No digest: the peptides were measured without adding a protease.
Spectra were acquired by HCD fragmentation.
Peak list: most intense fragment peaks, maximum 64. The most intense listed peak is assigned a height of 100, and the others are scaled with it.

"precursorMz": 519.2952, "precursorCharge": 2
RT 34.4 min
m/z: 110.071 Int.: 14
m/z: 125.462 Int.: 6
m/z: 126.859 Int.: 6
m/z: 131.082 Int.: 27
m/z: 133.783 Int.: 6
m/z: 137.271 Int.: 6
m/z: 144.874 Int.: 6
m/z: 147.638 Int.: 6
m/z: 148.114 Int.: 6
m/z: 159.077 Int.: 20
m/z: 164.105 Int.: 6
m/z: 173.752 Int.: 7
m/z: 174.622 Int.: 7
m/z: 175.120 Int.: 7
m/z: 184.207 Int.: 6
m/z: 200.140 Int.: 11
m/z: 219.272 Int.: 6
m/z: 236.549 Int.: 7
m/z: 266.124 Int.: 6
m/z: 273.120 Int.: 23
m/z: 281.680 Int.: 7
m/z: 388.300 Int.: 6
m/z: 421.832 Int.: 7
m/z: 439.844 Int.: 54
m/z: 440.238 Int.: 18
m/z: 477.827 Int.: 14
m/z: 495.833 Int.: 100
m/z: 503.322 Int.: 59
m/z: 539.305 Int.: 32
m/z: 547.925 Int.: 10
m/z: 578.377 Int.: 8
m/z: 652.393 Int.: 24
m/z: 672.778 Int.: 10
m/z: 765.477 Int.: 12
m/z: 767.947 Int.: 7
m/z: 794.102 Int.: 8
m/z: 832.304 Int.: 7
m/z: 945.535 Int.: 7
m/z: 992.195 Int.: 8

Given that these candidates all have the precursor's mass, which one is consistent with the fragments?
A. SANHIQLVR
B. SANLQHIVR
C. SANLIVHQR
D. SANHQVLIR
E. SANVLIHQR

Answer: C

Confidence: 99%
Marked peaks: 175.120 = y1 | 440.238 = y3 | 539.305 = y4 | 652.393 = y5 | 765.477 = y6 | 159.077 = b2 | 273.120 = b3 | 131.082 = a2 | 110.071 = immonium H